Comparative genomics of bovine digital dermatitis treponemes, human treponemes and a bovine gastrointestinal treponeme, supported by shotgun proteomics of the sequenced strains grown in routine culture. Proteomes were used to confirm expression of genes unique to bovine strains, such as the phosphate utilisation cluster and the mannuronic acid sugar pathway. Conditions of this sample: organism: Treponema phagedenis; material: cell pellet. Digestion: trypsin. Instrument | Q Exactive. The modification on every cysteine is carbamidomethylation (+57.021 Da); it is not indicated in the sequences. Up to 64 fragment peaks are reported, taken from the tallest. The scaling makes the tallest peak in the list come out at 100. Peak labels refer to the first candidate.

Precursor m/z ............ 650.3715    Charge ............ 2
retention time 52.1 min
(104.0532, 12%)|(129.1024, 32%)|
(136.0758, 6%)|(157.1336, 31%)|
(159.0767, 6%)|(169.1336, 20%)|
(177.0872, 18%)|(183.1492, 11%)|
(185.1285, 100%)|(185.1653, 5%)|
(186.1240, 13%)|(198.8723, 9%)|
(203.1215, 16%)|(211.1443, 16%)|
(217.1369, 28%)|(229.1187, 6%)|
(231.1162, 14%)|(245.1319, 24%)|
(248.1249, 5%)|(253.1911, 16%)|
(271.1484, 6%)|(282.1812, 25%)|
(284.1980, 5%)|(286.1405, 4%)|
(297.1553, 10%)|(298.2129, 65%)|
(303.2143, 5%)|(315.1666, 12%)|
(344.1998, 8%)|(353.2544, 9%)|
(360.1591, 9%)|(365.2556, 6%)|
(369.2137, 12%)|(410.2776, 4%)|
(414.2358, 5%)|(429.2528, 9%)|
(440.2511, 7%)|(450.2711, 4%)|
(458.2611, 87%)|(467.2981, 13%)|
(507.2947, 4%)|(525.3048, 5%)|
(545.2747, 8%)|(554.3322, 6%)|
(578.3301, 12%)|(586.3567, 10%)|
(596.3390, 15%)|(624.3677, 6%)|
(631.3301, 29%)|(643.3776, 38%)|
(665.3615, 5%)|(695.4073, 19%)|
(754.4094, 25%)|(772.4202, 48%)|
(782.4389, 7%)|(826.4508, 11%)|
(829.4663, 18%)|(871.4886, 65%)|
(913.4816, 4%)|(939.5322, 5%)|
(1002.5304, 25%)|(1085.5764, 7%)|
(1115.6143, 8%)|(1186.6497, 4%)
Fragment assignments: y2 = 177.0872; y3 = 248.1249; y5 = 458.2611; y6 = 586.3567; y7 = 643.3776; y8 = 772.4202; y9 = 871.4886; y10 = 1002.5304; y11 = 1115.6143; y12 = 1186.6497; b2 = 185.1285; b3 = 298.2129; b4 = 429.2528; b9 = 939.5322; y2-18 = 159.0767; y5-18 = 440.2511; y8-18 = 754.4094; a2 = 157.1336; PL-28 internal = 183.1492; GK internal = 186.1240; MV-28 internal = 203.1215; PL internal = 211.1443; LM-28 internal = 217.1369; VE internal = 229.1187; MV internal = 231.1162; LM internal = 245.1319; PLA internal = 282.1812; VEG internal = 286.1405; EGK-18 internal = 297.1553; EGK internal = 315.1666; LMV internal = 344.1998; MVE internal = 360.1591; PLAS internal = 369.2137; KPLA internal = 410.2776; VEGK internal = 414.2358; immonium M = 104.0532
Candidate: IALMVEGKPLASA
Probability correct: 99%
Next best: n/a
Mods: none; Calculated monoisotopic mass: 1298.7268 Da; Intensity explained: 73%; Cleavages seen: 11 of 12; Observed mass: 1298.728 Da; Residues the ladder does not order: S12-A13